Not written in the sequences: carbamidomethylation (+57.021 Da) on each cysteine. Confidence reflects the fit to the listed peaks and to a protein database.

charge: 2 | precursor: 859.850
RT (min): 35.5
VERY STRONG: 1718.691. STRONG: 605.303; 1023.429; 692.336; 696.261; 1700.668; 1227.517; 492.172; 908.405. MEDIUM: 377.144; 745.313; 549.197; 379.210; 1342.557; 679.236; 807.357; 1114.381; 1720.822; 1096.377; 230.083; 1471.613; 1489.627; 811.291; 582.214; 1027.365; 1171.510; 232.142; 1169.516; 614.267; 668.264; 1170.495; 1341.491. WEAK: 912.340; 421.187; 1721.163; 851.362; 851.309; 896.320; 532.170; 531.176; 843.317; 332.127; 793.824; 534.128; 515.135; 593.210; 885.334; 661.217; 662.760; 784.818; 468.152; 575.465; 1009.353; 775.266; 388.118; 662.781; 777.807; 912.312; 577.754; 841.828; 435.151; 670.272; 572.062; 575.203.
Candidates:
#1 NDFDGFN(deam)TDSPEFGR | 99%
Mods: deamidation on N7
Calculated monoisotopic mass: 1717.6856 Da
Explained intensity: 79%
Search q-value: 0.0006
Protein match: Vitamin B12 receptor (CCNA_01826, A0A0H3C7I0)
Order taken from the database: N1-D2, P11-E12, G14-R15
Assignments:
1718.691,precursor
605.303,y5
1023.429,y9
692.336,y6
696.261,b6
1227.517,y11
492.172,b4
908.405,y8
377.144,b3
745.313,y13²⁺
549.197,b5
379.210,y3
1342.557,y12
679.236,b6-NH3
807.357,y7
1114.381,b10
1096.377,b10-H2O
1471.613,y13-H2O
1489.627,y13
811.291,b7
1027.365,b9
232.142,y2
614.267,y11²⁺
668.264,a6
1170.495,y10
912.340,b8
532.170,b5-NH3
531.176,b5-H2O
793.824,y14-H2O²⁺
1009.353,b9-H2O
662.781,y12-H2O²⁺
435.151,int. DFDG

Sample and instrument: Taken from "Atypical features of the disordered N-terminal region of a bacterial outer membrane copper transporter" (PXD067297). Sample: Caulobacter vibrioides NA1000. Recorded for this sample: strain: NA1000; medium: PYE. The proteins underwent trypsin digestion. Measurements were performed with timsTOF Pro as the instrument.